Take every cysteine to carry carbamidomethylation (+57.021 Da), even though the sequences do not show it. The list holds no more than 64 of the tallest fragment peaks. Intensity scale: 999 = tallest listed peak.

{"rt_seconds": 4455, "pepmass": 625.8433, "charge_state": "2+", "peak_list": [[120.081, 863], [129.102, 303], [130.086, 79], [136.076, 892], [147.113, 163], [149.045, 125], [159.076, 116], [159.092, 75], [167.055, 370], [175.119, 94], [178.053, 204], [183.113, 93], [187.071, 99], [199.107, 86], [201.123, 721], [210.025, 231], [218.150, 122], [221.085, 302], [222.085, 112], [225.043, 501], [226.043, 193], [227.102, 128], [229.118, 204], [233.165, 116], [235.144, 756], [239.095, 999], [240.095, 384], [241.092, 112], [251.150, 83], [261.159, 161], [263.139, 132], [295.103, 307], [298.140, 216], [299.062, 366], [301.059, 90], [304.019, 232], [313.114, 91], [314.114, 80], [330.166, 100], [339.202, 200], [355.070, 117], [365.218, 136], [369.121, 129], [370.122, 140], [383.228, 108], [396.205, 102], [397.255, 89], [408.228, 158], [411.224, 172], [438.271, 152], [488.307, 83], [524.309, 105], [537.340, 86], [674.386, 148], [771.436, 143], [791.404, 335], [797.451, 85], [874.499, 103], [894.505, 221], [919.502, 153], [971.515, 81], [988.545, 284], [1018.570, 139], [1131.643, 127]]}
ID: YVNSIWDLLK, probability 99%
Mods: none; Calculated mass: 1249.6707 Da; Error: +1.1 ppm; Explained intensity: 22%; Bond coverage: 5 of 9; Order taken from the database: Y1-V2, S4-I5, D7-L9
Ions assigned:
- 129.102: y1-H2O
- 130.086: y1-NH3
- 136.076: Imm-Y
- 147.113: y1
- 159.092: Imm-W
- 235.144: a2
- 263.139: b2
- 488.307: y4
- 674.386: y5
- 874.499: y7
- 971.515: y8-NH3
- 988.545: y8

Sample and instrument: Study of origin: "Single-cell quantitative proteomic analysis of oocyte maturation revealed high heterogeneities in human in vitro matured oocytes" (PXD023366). Species sampled: Homo sapiens. Cleaved with trypsin. Tandem mass spectra were obtained on Q Exactive HF by means of HCD fragmentation.